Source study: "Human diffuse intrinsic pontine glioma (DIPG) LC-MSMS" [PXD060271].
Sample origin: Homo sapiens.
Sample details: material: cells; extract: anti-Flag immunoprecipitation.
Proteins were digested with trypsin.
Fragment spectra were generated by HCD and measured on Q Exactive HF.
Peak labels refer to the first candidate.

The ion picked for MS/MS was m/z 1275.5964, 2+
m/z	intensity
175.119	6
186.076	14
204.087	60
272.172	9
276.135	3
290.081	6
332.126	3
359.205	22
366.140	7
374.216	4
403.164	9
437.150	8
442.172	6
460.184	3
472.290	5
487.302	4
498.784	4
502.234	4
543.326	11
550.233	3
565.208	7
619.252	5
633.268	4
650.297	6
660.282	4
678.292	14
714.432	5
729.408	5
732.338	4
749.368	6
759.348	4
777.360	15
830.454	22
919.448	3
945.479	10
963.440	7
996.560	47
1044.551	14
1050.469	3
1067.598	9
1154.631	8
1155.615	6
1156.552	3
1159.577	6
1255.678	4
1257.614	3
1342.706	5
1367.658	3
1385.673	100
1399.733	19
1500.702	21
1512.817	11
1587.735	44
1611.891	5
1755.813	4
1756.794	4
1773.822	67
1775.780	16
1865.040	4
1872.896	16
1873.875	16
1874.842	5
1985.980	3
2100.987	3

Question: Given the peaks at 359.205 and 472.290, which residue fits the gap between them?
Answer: Delta = 113.085; match: leucine or isoleucine (L/I) (residue mass 113.084).

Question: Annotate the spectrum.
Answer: [(175.119, "y1+"), (272.172, "y2+"), (359.205, "y3+"), (472.290, "y4+"), (543.326, "y5+"), (729.408, "y6+"), (830.454, "y7+"), (945.479, "y8+"), (1044.551, "y9+"), (1159.577, "y10+"), (1385.673, "y12+"), (1500.702, "y13+"), (1587.735, "y14+"), (1773.822, "y15+"), (1872.896, "y16+"), (1985.980, "y17+"), (2100.987, "y18+"), (276.135, "b3+"), (565.208, "b5+"), (678.292, "b6+"), (777.360, "b7+"), (963.440, "b8+"), (1050.469, "b9+"), (1367.658, "y12-H2O+"), (1755.813, "y15-H2O+"), (1756.794, "y15-NH3+"), (660.282, "b6-H2O+"), (759.348, "b7-H2O+"), (650.297, "a6+"), (749.368, "a7+"), (290.081, "internal C[Propionamide]D"), (403.164, "internal C[Propionamide]DL"), (437.150, "internal FC[Propionamide]D"), (502.234, "internal C[Propionamide]DLV"), (550.233, "internal FC[Propionamide]DL")]

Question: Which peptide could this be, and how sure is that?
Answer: GAFC[Propionamide]DLVWSDPEDVDTWAISPR, 0.90

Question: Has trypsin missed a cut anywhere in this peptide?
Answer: None.